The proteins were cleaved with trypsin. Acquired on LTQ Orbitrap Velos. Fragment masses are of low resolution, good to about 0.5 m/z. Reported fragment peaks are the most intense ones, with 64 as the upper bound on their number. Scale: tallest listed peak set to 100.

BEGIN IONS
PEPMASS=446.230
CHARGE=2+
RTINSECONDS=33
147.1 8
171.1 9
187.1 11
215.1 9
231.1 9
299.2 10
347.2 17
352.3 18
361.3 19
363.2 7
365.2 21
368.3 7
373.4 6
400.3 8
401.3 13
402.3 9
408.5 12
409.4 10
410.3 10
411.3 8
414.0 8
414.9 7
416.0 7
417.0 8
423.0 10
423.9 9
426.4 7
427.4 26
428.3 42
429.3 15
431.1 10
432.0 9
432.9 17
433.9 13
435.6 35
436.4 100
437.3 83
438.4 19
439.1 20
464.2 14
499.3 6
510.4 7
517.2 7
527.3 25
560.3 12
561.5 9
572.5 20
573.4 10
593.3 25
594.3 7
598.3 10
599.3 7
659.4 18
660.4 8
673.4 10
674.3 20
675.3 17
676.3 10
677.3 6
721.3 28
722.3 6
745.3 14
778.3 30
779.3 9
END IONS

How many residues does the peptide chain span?
7 residues.

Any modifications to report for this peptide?
Yes. Modification entry: dioxidation on W6.

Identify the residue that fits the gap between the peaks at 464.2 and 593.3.
The two peaks differ by 129.1; this matches glutamate (E), residue mass 129.0.

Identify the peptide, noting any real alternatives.
LGQEVW(+31.99)K
Assignment confidence: 90%

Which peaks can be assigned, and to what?
- 147.1: y1
- 365.2: y2
- 464.2: y3
- 593.3: y4
- 721.3: y5
- 361.3: y5 2+
- 778.3: y6
- 171.1: b2
- 299.2: b3
- 428.3: b4
- 527.3: b5
- 745.3: b6
- 347.2: y2-H2O
- 499.3: a5
- 429.3: b4 iso1
- 594.3: y4 iso1
- 722.3: y5 iso1
- 779.3: y6 iso1